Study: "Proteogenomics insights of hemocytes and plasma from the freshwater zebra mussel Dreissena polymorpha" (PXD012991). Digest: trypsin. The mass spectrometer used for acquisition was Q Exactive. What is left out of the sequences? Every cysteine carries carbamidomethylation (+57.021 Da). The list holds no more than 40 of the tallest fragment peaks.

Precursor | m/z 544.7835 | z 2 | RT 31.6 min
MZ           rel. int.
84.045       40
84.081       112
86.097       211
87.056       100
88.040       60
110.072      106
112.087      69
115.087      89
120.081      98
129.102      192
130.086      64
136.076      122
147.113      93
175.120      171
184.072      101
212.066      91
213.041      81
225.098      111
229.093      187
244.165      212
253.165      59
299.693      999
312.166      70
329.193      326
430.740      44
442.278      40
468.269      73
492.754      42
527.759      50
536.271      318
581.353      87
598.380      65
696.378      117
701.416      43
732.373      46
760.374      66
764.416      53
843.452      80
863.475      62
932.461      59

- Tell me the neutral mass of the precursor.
  1087.552 Da, i.e. (m/z − 1.00728) × 2.

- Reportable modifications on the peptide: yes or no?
  No modifications to list.

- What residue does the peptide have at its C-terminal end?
  R, arginine.

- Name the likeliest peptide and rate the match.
  1. NNFDLRPGR 99%

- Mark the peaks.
  86.097 -> Imm-L/I, 87.056 -> a1, 88.040 -> Imm-D, 112.087 -> Imm-R-NH3, 120.081 -> Imm-F, 175.120 -> y1, 212.066 -> b2-NH3, 229.093 -> b2, 299.693 -> y5^2+, 312.166 -> y3-NH3, 329.193 -> y3, 430.740 -> y7^2+, 468.269 -> y4-NH3, 536.271 -> precursor-NH3^2+, 581.353 -> y5-NH3, 598.380 -> y5, 696.378 -> y6-NH3, 760.374 -> b6, 843.452 -> y7-NH3

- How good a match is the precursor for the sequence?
  Computed m/z 544.7834, giving +0.1 ppm error.

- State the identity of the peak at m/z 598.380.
  m/z 598.380 is identified as y5, representing the last 5 residues (LRPGR), charge 1+.

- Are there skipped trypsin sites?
  Missed sites: 0.

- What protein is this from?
  S-adenosylmethionine synthase (DPMN_024154, A0A9D4RC16), residues 371 to 379.